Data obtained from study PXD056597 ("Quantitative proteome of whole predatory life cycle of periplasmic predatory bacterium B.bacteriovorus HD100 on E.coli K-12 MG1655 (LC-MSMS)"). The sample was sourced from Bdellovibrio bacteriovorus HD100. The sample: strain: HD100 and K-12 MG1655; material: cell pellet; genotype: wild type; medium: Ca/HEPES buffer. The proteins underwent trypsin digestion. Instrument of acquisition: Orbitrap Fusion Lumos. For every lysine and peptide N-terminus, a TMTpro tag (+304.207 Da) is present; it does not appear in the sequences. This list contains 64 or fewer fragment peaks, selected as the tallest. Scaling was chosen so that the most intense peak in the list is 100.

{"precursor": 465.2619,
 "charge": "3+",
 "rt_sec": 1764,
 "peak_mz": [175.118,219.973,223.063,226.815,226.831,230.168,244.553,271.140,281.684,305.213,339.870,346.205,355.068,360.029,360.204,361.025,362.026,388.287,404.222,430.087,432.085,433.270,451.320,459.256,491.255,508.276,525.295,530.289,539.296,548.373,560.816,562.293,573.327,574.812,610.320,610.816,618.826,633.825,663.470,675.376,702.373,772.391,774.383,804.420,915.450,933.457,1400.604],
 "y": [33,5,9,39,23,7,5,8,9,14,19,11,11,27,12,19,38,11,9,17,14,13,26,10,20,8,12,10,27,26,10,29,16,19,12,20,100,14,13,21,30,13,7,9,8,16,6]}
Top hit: REELASSAAR (0.99)
Modifications: only the fixed ones
Molecular formula: C51[13C]7H101N17[15N]2O20
Calculated mass: 1392.7646 Da
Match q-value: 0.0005
Neutral mass: 1392.764 Da
Order not fixed by the main ion series: none
Identified fragments:
- 175.118: y_1
- 404.222: y_4
- 491.255: y_5
- 562.293: y_6
- 675.376: y_7
- 804.420: y_8
- 933.457: y_9
- 360.204: b_3^2+
- 539.296: b_7^2+
- 574.812: b_8^2+
- 915.450: y_9-H2O
- 573.327: b_2-NH3
- 702.373: b_3-NH3
- 530.289: b_7-H2O^2+
- 459.256: prec-H2O^3+
- 305.213: tag ion